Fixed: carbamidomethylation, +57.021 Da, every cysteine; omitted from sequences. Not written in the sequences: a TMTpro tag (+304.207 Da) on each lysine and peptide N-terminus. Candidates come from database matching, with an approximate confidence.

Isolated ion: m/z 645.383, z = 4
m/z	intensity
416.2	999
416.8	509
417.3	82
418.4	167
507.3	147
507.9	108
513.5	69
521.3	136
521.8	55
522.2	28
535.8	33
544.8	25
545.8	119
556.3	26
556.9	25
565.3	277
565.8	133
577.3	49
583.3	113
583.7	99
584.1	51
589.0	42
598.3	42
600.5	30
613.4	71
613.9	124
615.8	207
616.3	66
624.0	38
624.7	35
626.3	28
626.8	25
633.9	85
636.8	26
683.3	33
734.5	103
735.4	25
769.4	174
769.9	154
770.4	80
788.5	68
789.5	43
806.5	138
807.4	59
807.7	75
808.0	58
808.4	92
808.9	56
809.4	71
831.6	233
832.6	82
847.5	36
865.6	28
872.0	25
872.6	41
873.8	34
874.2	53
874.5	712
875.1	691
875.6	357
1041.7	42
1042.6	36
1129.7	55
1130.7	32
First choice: SSTKPAAGGTAPLPPWK
Estimated confidence: probable
Other candidates: none close
Bonds covered: 3 of 16
Protein: Zyxin (ZYX, Q15942)
Peaks accounted for:
m/z 416.2: y4++
m/z 521.3: y6++
m/z 734.5: y3
m/z 769.4: b11++
m/z 831.6: y4
m/z 832.6: y4 isotope
m/z 874.5: b13++
m/z 1041.7: y6

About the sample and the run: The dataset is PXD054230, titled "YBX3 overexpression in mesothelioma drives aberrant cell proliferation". Derived from Homo sapiens. The study examines changes in RNA-binding proteins in malignant pleural mesothelioma using orthogonal organic phase separation (OOPS). Interfaces (RNA-bound proteins) and inputs (total proteome) of three patient-derived mesothelioma cell lines and healthy primary control cells grown under standard conditions were TMT-multiplexed and analysed, with each deposited result covering all cell lines. Sample conditions: material: cultured cells; mixed conditions: mesothelioma patient-derived cell lines 7T, 8T, 13T and healthy primary control cells. The proteins underwent trypsin digestion. Measured on Orbitrap Fusion Lumos (CID). Fragments were measured at unit resolution, so match them within 0.5 m/z.